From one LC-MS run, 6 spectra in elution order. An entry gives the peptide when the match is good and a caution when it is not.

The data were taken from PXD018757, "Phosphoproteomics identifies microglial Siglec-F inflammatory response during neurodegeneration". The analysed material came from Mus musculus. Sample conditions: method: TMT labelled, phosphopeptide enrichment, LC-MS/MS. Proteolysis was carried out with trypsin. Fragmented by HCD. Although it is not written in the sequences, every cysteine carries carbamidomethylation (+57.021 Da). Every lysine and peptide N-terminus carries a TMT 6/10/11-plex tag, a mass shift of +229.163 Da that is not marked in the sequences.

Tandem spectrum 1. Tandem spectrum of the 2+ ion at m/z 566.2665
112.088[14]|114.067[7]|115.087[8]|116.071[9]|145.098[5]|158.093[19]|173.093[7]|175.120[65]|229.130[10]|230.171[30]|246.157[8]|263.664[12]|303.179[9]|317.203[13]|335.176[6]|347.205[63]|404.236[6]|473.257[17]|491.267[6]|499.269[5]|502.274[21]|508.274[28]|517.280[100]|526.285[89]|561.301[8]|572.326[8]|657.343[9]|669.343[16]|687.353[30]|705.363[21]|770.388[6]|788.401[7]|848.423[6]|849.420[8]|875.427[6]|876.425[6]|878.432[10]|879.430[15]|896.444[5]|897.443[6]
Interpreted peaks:
m/z 175.120: y1+
m/z 246.157: y2+
m/z 347.205: y3+
m/z 561.301: y5+
m/z 317.203: b1+
m/z 404.236: b2+
m/z 158.093: y1-NH3+
m/z 229.130: y2-NH3+
m/z 473.257: b3-H3PO4+
m/z 572.326: b4-H3PO4+
m/z 687.353: b5-H3PO4+
m/z 788.401: b6-H3PO4+
m/z 517.280: precursor-H3PO4++
m/z 145.098: TA-CO internal
m/z 173.093: TA internal
m/z 112.088: imm. R-NH3
m/z 230.171: cleaved tag
First choice: SSS(+79.97)VDTAR
Assignment confidence: high, 95%
Error: +1.1 ppm
Bond coverage: 6 of 7
Species: Mus musculus

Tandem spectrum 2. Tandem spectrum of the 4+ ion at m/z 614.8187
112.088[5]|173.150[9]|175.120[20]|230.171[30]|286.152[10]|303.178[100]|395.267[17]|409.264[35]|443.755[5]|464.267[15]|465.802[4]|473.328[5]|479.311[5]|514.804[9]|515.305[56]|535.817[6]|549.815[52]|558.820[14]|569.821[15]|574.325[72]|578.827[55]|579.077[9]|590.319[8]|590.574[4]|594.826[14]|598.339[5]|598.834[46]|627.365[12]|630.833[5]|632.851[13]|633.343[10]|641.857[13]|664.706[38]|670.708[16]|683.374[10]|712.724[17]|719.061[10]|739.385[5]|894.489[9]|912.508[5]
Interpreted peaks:
m/z 175.120: y1+
m/z 303.178: y2+
m/z 630.833: y9++
m/z 409.264: b3++
m/z 515.305: b5++
m/z 286.152: y2-NH3+
m/z 912.508: y6-NH3+
m/z 598.834: y9-CH4SO++
m/z 549.815: b6-H3PO4++
m/z 598.339: b7-H3PO4++
m/z 641.857: b8-H3PO4++
m/z 590.319: precursor-H3PO4++++
m/z 627.365: PGKD internal
m/z 112.088: imm. R-NH3
m/z 230.171: cleaved tag
m/z 590.574: precursor-H3PO4++++ 13C
First choice: TKEPDS(+79.97)PSM(+15.99)PGKDQR
Assignment confidence: very high, 98%
Error: +2.9 ppm
Bond coverage: 5 of 14
Species: Mus musculus

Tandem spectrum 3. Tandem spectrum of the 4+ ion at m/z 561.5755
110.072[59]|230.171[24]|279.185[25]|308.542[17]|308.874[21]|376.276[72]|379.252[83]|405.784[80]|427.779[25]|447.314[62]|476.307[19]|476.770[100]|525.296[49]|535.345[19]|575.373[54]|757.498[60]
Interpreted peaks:
m/z 376.276: y1+
m/z 447.314: y2+
m/z 575.373: y3+
m/z 476.770: b4++
m/z 525.296: b5++
m/z 757.498: b3-H3PO4+
m/z 379.252: b3-H3PO4++
m/z 427.779: b4-H3PO4++
m/z 476.307: b5-H3PO4++
m/z 230.171: cleaved tag
First choice: SKT(+79.97)PPPPPQTVQAK
Assignment confidence: moderate, 70%
Close rivals: S(+79.97)KTPPPPPQTVQAK [very low, 15%]
Same sequence; the site is what is uncertain.
Species: Mus musculus

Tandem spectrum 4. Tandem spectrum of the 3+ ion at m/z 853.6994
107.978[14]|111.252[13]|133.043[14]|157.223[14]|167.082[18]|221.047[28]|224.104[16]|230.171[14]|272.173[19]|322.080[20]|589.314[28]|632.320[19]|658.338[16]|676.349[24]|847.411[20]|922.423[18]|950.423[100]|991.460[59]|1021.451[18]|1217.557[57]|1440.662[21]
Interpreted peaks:
m/z 272.173: y2+
m/z 632.320: y5+
m/z 847.411: y7+
m/z 991.460: y9+
m/z 1217.557: y11+
m/z 589.314: b5+
m/z 676.349: b6+
m/z 950.423: b8+
m/z 1021.451: b9+
m/z 1440.662: y14-H3PO4+
m/z 658.338: b6-H2O+
m/z 922.423: a8+
m/z 322.080: PGS(+79.97) internal
m/z 133.043: imm. C(cam)
m/z 230.171: cleaved tag
First choice: ASGSGSCNAPGS(+79.97)PEGSSQLCSPR
Assignment confidence: high, 90%
Error: +1.3 ppm
Bond coverage: 9 of 22
Species: Mus musculus

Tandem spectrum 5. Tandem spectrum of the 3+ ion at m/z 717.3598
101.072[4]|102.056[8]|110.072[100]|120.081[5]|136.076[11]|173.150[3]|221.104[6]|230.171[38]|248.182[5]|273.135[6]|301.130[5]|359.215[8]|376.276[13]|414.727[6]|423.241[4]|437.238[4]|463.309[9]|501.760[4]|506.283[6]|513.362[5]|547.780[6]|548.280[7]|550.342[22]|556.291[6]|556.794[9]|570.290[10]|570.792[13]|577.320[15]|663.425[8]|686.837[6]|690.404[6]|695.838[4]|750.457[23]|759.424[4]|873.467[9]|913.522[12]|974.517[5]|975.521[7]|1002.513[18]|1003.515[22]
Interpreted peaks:
m/z 376.276: y1+
m/z 463.309: y2+
m/z 550.342: y3+
m/z 663.425: y4+
m/z 750.457: y5+
m/z 913.522: y6+
m/z 359.215: b1+
m/z 506.283: b2+
m/z 577.320: b3+
m/z 690.404: b4+
m/z 759.424: b5-H3PO4+
m/z 873.467: b6-H3PO4+
m/z 1002.513: b7-H3PO4+
m/z 570.290: b8-H3PO4++
m/z 273.135: HY-CO internal
m/z 301.130: HY internal
m/z 102.056: imm. E
m/z 110.072: imm. H
m/z 120.081: imm. F
m/z 136.076: imm. Y
m/z 230.171: cleaved tag
m/z 570.792: b8-H3PO4++ 13C
m/z 1003.515: b7-H3PO4+ 13C
First choice: EFALS(+79.97)NEHYSLSSK
Assignment confidence: very high, 99%
Error: +3.6 ppm
Bond coverage: 10 of 13

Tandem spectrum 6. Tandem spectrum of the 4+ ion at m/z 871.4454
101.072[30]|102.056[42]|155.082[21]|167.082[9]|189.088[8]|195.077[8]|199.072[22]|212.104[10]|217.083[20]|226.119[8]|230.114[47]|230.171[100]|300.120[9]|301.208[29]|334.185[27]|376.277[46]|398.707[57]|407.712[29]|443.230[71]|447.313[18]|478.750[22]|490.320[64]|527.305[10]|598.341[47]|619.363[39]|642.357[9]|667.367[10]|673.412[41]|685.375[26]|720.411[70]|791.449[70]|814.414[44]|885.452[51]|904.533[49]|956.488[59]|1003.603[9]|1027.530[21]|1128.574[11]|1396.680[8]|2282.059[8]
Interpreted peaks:
m/z 376.277: y1+
m/z 490.320: y2+
m/z 619.363: y3+
m/z 720.411: y4+
m/z 791.449: y5+
m/z 904.533: y6+
m/z 1003.603: y7+
m/z 301.208: b1+
m/z 527.305: b3+
m/z 598.341: b4+
m/z 685.375: b5+
m/z 814.414: b6+
m/z 885.452: b7+
m/z 956.488: b8+
m/z 1027.530: b9+
m/z 1128.574: b10+
m/z 667.367: b5-H2O+
m/z 189.088: SE-CO internal
m/z 199.072: SE-H2O internal
m/z 212.104: TQ-H2O internal
m/z 217.083: SE internal
m/z 230.114: TQ internal
m/z 101.072: imm. Q
m/z 102.056: imm. E
m/z 230.171: cleaved tag
First choice: APEASEAAATQAS(+79.97)PTTQLSETQVLATENK
Assignment confidence: moderate, 70%
Close rivals: APEASEAAATQASPTTQLS(+79.97)ETQVLATENK [very low, 10%]; APEASEAAATQASPT(+79.97)TQLSETQVLATENK [very low, 5%]; APEASEAAATQASPTT(+79.97)QLSETQVLATENK [very low, 5%]
Same sequence; the site is what is uncertain.
Species: Mus musculus